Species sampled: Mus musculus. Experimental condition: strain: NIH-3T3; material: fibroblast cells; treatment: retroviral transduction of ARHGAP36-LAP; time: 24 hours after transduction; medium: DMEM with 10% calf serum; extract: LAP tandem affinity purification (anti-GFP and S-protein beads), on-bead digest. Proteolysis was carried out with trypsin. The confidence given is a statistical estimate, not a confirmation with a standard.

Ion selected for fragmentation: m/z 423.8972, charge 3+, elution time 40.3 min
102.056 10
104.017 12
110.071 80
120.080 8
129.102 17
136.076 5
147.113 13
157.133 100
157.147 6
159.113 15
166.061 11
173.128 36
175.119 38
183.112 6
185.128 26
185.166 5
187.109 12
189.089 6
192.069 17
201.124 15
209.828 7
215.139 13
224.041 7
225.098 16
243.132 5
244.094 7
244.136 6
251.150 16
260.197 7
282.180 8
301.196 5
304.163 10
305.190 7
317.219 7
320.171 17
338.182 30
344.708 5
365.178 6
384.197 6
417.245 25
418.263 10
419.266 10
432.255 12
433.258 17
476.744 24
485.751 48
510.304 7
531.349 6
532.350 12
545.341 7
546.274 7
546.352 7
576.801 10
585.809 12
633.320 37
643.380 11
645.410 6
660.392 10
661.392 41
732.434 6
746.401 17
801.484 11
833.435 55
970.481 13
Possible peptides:
1) VSIHSLSELER: almost certain
Mods: none | Molecular formula: C54H92N16O19 | Theoretical neutral mass: 1268.6725 Da | Precursor error: -2.1 ppm | Matched intensity: 43% | Backbone bonds with an ion: 9 of 10 | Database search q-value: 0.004 | Protein: Rho GTPase-activating protein 36 (Arhgap36, B1AUC7) | Protein positions: 38-48 | Species: Mus musculus | Specificity: one end was not made by the enzyme
Peak assignments: [(102.06, "immonium E"), (110.07, "immonium H"), (159.11, "a2"), (175.12, "y1"), (187.11, "b2"), (282.18, "b3-18"), (304.16, "y2"), (320.17, "internal SIH-18"), (338.18, "internal SIH"), (417.25, "y3"), (476.74, "y8-18^2"), (485.75, "y8^2"), (576.80, "y10-18^2"), (585.81, "y10^2"), (633.32, "y5"), (746.40, "y6"), (833.44, "y7")]